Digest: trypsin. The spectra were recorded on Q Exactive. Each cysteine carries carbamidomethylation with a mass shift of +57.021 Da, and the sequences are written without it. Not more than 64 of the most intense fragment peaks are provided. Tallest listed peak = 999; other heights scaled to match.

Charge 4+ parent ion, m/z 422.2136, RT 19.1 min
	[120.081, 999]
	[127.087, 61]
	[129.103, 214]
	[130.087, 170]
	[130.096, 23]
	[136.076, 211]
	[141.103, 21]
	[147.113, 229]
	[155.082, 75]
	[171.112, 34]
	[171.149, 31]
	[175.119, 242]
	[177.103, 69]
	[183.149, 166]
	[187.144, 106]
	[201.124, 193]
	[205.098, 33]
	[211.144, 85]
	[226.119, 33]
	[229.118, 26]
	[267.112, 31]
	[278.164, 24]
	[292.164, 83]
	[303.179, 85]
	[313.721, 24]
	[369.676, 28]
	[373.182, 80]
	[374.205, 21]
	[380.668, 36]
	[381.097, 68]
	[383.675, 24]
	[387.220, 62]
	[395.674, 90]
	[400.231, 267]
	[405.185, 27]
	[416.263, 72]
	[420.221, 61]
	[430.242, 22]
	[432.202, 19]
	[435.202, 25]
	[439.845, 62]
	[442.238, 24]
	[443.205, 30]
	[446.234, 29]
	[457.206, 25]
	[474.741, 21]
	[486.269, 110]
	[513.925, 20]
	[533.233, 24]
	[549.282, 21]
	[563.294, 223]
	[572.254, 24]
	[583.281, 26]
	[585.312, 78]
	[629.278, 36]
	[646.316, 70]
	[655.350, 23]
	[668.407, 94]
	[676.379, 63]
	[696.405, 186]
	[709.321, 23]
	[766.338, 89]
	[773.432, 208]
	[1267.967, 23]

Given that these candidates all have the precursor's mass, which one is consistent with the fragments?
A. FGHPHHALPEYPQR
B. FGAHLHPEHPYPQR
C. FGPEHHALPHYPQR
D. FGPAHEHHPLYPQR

FGPAHEHHPLYPQR, listed as D. Matched b and y ions stand at 5 for A, 5 for B, 5 for C and 9 for D.

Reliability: 0.99
Annotation: 120.081 -> Imm-F, 127.087 -> internal GP-CO, 136.076 -> Imm-Y, 155.082 -> internal GP, 175.119 -> y(1), 177.103 -> a(2), 183.149 -> internal PL-CO, 205.098 -> b(2), 211.144 -> internal PL, 226.119 -> internal PQ, 303.179 -> y(2), 387.220 -> y(6)^2+, 400.231 -> y(3), 435.202 -> internal PAHE, 457.206 -> b(8)^2+, 563.294 -> y(4), 676.379 -> y(5), 709.321 -> internal PAHEHH, 773.432 -> y(6)